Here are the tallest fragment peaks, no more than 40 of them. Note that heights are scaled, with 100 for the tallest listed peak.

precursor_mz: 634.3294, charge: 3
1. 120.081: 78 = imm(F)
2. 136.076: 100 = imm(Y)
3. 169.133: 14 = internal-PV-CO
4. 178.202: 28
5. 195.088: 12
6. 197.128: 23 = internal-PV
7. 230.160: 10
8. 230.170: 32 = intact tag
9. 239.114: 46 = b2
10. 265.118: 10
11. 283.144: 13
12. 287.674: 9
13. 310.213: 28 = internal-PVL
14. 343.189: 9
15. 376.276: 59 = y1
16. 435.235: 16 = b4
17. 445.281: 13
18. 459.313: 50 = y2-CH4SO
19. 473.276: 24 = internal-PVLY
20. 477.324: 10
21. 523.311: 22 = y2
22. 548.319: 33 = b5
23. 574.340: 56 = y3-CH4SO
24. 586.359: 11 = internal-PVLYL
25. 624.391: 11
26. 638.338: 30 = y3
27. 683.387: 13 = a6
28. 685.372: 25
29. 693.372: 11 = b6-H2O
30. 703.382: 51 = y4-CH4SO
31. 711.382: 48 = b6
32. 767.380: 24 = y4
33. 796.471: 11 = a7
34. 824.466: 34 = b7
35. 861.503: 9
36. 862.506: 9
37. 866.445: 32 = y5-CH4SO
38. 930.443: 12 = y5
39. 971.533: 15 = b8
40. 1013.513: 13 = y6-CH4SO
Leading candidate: THPVLYLFYEDM(+15.99)K(+229.16)
Confidence: almost certain, 99%
Molecular formula: C87[13C]4H134N17[15N]O24S
Calculated mass: 1899.9644 Da
Matched intensity: 84%
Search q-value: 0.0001
Measured neutral mass: 1899.966 Da
Residues the ladder does not order: T1-H2, P3-V4

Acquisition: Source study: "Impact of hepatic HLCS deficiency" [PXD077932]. The biological material was derived from Mus musculus. Recorded for this sample: run type: fraction series; material: liver; genotype: Hlcs floxed; time: 24 h fasted; tmt mix: eGFP-injected control and iCre-injected Hlcs liver knockout; fraction: 5. Peptides were produced with trypsin as the protease. Instrument: Orbitrap Fusion Lumos (fragmentation by HCD).